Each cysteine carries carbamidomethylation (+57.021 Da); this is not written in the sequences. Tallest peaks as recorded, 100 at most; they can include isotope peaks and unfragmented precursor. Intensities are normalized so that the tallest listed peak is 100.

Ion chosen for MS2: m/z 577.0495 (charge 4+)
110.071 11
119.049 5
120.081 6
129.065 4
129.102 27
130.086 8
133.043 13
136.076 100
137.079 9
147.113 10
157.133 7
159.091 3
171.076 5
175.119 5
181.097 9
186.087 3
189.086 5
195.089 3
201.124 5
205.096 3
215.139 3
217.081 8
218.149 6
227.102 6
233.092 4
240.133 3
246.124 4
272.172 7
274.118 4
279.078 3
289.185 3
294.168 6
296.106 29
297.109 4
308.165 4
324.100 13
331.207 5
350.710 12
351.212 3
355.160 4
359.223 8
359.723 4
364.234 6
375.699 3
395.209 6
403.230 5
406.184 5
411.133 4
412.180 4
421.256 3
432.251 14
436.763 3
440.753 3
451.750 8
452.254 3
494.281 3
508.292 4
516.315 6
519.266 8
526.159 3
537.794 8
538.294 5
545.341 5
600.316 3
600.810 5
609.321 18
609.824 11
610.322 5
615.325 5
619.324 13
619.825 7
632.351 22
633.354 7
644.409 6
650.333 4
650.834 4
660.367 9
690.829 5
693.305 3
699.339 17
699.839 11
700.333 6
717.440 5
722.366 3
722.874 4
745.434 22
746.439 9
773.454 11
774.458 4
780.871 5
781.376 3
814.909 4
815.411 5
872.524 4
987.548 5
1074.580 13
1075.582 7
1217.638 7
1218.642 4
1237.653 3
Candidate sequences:
1) LIHGPNLYCYSDVEKLNAAK	secure, 99%
Modifications: only the fixed ones | Formula: C103H161N27O31S | Calculated mass: 2304.1573 Da | Precursor mass error: +5.0 ppm | Bond coverage: 16 of 19 | Species: Homo sapiens | Precursor neutral mass: 2304.169 Da | Order not shown by the fragments: L1-H3, P5-N6
Peak labels:
- 147.113: y1
- 218.149: y2
- 289.185: y3
- 403.230: y4
- 516.315: y5
- 644.409: y6
- 773.454: y7
- 872.524: y8
- 436.763: y8^2
- 987.548: y9
- 494.281: y9^2
- 1074.580: y10
- 537.794: y10^2
- 1237.653: y11
- 619.324: y11^2
- 699.339: y12^2
- 780.871: y13^2
- 364.234: b3
- 421.256: b4
- 632.351: b6
- 745.434: b7
- 129.102: y1-18
- 130.086: y1-17
- 201.124: y2-17
- 690.829: y12-17^2
- 615.325: b6-17
- 308.165: b6-17^2
- 717.440: a7
- 186.087: NA internal
- 195.089: HG internal
- 296.106: YC-28 internal
- 324.100: YC internal
- 406.184: HGPN internal
- 411.133: CYS internal
- 526.159: CYSD internal
- 110.071: immonium H
- 133.043: immonium C(cam)
- 136.076: immonium Y
- 137.079: immonium Y 13C
- 297.109: YC-28 internal 13C
- 538.294: y10^2 13C
- 619.825: y11^2 13C
- 633.354: b6 13C
- 699.839: y12^2 13C
- 746.439: b7 13C
- 774.458: y7 13C
- 781.376: y13^2 13C
- 1075.582: y10 13C

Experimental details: The sample originates from Homo sapiens. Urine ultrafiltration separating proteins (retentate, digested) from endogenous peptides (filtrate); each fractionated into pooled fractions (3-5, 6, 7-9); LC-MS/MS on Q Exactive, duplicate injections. Experimental condition: material: urine; clinical group: healthy; extract: protein fraction (ultrafiltration retentate, digested); fraction: fraction 7-9; method: LC-MS/MS, Q Exactive. MS/MS fragmentation: HCD.